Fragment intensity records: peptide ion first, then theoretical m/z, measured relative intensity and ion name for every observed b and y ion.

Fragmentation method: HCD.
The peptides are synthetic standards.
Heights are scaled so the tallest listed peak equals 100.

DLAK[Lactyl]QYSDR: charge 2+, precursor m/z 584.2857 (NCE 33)
175.119   100 "y1"; 229.118   38 "b2"; 300.155   13 "b3"; 377.178   10 "y3"; 434.712   10 "y6^2"
540.241   38 "y4"; 668.300   42 "y5"; 791.393   43 "b6"; 868.416   49 "y6"; 939.453   61 "y7"

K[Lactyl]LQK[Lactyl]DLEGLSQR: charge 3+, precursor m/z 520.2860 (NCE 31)
175.119   17 "y1"; 195.608   1 "y3^2"; 221.637   1 "b3^2"; 252.150   4 "y4^2"; 280.661   1 "y5^2"
303.178   8 "y2"; 314.207   11 "b2"; 321.695   4 "b4^2"; 379.208   14 "b5^2"; 390.210   43 "y3"
401.725   1 "y7^2"; 435.750   2 "b6^2"; 442.266   21 "b3"; 500.271   2 "b7^2"; 503.294   14 "y4"
559.296   1 "y9^2"; 560.315   100 "y5"; 585.324   1 "b9^2"; 642.382   10 "b4"; 689.358   46 "y6"
757.409   48 "b5"; 802.442   5 "y7"; 870.493   8 "b6"; 917.469   1 "y8"; 999.536   1 "b7"
1056.557   5 "b8"; 1169.641   1 "b9"

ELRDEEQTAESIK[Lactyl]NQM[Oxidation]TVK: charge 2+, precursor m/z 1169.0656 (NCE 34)
147.113   43 "y1"; 347.229   51 "y3"; 494.264   39 "y4"; 772.347   56 "b6"; 1201.533   85 "b10"
1401.649   100 "b12"; 1601.765   97 "b13"

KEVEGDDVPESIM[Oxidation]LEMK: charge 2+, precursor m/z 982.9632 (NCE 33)
147.113   48 "y1"; 258.145   26 "b2"; 278.153   46 "y2"; 357.213   44 "b3"; 407.196   20 "y3"
486.256   20 "b4"; 520.280   26 "y4"; 658.304   27 "b6"; 667.315   33 "y5"; 773.331   44 "b7"
844.390   20 "b15^2"; 854.394   25 "y15^2"; 867.431   15 "y7"; 872.400   76 "b8"; 1093.527   100 "y9"
1098.495   17 "b10"; 1192.595   14 "y10"; 1307.622   16 "y11"; 1479.671   16 "y13"

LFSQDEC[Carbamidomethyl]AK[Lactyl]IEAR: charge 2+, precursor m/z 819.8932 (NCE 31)
175.119   60 "y1"; 246.156   78 "y2"; 261.160   77 "b2"; 348.192   29 "b3"; 375.199   100 "y3"
476.250   4 "b4"; 488.283   59 "y4"; 591.277   14 "b5"; 688.399   60 "y5"; 759.436   72 "y6"
919.467   1 "y7"; 951.388   1 "b8"; 1378.627   1 "y11"

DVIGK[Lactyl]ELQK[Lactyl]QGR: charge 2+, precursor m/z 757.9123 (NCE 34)
175.119   16 "y1"; 215.103   34 "b2"; 232.140   20 "y2"; 328.187   6 "b3"; 360.199   19 "y3"
385.208   3 "b4"; 560.315   31 "y4"; 565.812   2 "y8^2"; 585.324   4 "b5"; 650.865   2 "y10^2"
688.374   33 "y5"; 714.367   4 "b6"; 801.458   42 "y6"; 930.500   70 "y7"; 1130.616   20 "y8"
1187.638   100 "y9"; 1300.722   15 "y10"

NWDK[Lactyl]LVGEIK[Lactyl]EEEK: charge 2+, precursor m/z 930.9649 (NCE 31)
147.113   33 "y1"; 276.155   7 "y2"; 301.130   53 "b2"; 405.198   11 "y3"; 416.156   21 "b3"
534.241   22 "y4"; 616.273   33 "b4"; 623.332   18 "y10^2"; 723.390   9 "y11^2"; 729.357   13 "b5"
734.357   35 "y5"; 780.904   2 "y12^2"; 793.391   3 "b12^2"; 828.425   10 "b6"; 847.441   23 "y6"
976.483   18 "y7"; 1033.505   100 "y8"; 1132.573   53 "y9"; 1245.657   34 "y10"; 1445.773   6 "y11"
1560.800   12 "y12"

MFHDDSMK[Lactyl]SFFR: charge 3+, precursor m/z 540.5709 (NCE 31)
175.119   23 "y1"; 235.132   3 "y3^2"; 278.648   5 "y4^2"; 322.187   15 "y2"; 323.618   1 "b5^2"
367.134   2 "b6^2"; 378.706   6 "y5^2"; 416.175   10 "b3"; 432.654   1 "b7^2"; 444.226   3 "y6^2"
469.256   23 "y3"; 487.742   1 "y7^2"; 531.202   12 "b4"; 532.712   3 "b8^2"; 556.288   100 "y4"
646.229   7 "b5"; 649.763   1 "b10^2"; 671.298   2 "y10^2"; 733.261   23 "b6"; 744.832   1 "y11^2"
756.404   29 "y5"; 864.302   12 "b7"; 887.444   4 "y6"; 974.476   1 "y7"; 1064.418   2 "b8"
1089.503   1 "y8"; 1151.450   1 "b9"; 1204.530   1 "y9"

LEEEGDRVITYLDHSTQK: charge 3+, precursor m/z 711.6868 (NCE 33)
147.113   36 "y1"; 243.134   74 "b2"; 275.171   10 "y2"; 300.659   12 "y5^2"; 358.172   7 "y6^2"
372.177   11 "b3"; 376.219   16 "y3"; 414.714   6 "y7^2"; 415.188   5 "b7^2"; 463.251   31 "y4"
464.722   10 "b8^2"; 496.246   5 "y8^2"; 546.770   4 "y9^2"; 571.788   5 "b10^2"; 600.310   51 "y5"
603.312   9 "y10^2"; 715.337   42 "y6"; 730.896   9 "y12^2"; 816.921   31 "y14^2"; 828.421   25 "y7"
829.369   7 "b7"; 835.905   6 "b14^2"; 879.421   5 "b15^2"; 881.442   33 "y15^2"; 928.437   37 "b8"
945.963   100 "y16^2"; 991.484   23 "y8"; 993.974   8 "b17^2"; 1010.485   76 "y17^2"; 1041.521   11 "b9"
1092.532   25 "y9"; 1142.569   16 "b10"; 1205.616   8 "y10"; 1305.632   17 "b11"; 1533.743   12 "b13"